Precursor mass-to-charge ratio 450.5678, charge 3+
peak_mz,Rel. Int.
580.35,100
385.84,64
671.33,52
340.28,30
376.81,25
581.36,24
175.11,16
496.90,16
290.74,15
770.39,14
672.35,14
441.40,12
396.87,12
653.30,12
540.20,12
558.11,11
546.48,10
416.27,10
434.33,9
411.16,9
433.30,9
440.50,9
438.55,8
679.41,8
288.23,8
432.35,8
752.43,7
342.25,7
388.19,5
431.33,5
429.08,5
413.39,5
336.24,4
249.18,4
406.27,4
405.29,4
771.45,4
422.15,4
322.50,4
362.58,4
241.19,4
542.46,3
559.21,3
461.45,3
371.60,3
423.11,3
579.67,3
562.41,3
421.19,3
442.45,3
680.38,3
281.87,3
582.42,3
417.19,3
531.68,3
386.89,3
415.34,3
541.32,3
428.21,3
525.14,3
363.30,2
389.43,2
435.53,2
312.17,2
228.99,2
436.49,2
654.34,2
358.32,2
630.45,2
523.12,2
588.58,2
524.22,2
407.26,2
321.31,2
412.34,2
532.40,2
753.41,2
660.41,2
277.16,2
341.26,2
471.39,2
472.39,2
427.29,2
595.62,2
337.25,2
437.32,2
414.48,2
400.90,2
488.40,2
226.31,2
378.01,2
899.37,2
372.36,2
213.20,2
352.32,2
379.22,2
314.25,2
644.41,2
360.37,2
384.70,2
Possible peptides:
- EEVAELVEYLR | firm, 99%
PTMs: none | Calculated monoisotopic mass: 1348.6874 Da | Matched intensity: 70% | Cleavages seen: 7 of 10 | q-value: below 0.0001 | Observed mass: 1348.682 Da
Fragment assignments: {"y1": 175.11, "y2": 288.23, "y4²⁺": 290.74, "y5²⁺": 340.28, "b7-H2O²⁺": 376.81, "b7²⁺": 385.84, "y6²⁺": 396.87, "b4-H2O": 411.16, "b4-H2O 13C": 412.34, "y3-H2O": 433.30, "y3-NH3": 434.33, "y3-NH3 13C": 435.53, "b8-H2O²⁺": 441.40, "y8²⁺": 496.90, "b5-H2O": 540.20, "b5-H2O 13C": 541.32, "y9²⁺": 546.48, "b5": 558.11, "b5 13C": 559.21, "y4": 580.35, "y4 13C": 581.36, "b6-H2O": 653.30, "b6-H2O 13C": 654.34, "b6": 671.33, "b6 13C": 672.35, "y5": 679.41, "y5 13C": 680.38, "b7-H2O": 752.43, "b7-H2O 13C": 753.41, "b7": 770.39, "b7 13C": 771.45}

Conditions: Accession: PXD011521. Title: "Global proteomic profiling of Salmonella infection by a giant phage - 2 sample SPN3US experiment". The digest was prepared with trypsin. The spectra were recorded on LTQ Orbitrap Velos. The fragment scans are low resolution (about ±0.5 m/z).